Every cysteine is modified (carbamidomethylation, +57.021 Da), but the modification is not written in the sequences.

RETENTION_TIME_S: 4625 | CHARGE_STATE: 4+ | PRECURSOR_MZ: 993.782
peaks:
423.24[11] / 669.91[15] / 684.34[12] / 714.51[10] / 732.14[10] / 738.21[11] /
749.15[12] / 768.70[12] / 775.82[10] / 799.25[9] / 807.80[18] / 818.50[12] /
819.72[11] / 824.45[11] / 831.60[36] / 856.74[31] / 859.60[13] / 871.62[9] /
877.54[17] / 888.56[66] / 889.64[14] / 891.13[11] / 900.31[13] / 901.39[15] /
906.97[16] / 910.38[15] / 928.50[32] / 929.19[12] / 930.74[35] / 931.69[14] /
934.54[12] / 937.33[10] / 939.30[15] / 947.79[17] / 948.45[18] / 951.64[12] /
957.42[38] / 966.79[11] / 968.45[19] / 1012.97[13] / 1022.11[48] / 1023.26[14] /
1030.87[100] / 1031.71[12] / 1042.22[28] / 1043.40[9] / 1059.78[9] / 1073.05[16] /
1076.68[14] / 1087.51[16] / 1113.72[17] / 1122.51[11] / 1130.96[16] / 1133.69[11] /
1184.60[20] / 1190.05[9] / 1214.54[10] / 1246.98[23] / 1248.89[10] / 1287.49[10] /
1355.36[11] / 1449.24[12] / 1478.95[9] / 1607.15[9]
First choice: ISAIESLFGASMTGIAYSLFGGQPLTILGSTGPVLVFEK (confidence 90%)
Modified residues: none | Chemical formula: C184H291N41O54S | Calculated mass: 3971.1006 Da | Explained intensity: 35% | Backbone bonds with an ion: 8 of 38 | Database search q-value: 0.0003 | Residues whose order the peaks leave open: I1-L7, F8-I15, A16-Y17, S18-G21, G22-L28, G29-T31, P33-V36, F37-K39
What each peak is: {"423.24": "y3", "714.51": "b7", "831.60": "y7", "871.62": "y8-NH3", "888.56": "y8", "889.64": "y8 isotope", "928.50": "y18++", "957.42": "y19++ or b19++", "1030.87": "y20++ or b20++", "1076.68": "y10 or b11", "1087.51": "y21++ or b22++", "1130.96": "y22++", "1133.69": "y11", "1449.24": "y28++ or b29++", "1478.95": "b15"}

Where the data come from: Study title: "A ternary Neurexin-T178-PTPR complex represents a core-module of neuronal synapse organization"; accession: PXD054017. Species listed for the study: Mus musculus and Rattus norvegicus. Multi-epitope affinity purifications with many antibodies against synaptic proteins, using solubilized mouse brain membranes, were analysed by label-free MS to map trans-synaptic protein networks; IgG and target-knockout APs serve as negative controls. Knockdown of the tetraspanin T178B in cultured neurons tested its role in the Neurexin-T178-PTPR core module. Recorded for this sample: material: brain membrane fraction; treatment: affinity purification with anti-TAFA2; method: Orbitrap Elite, CID top10. Proteins were proteolysed with trypsin. Fragmentation = CID. Fragment m/z values are accurate only to about 0.5.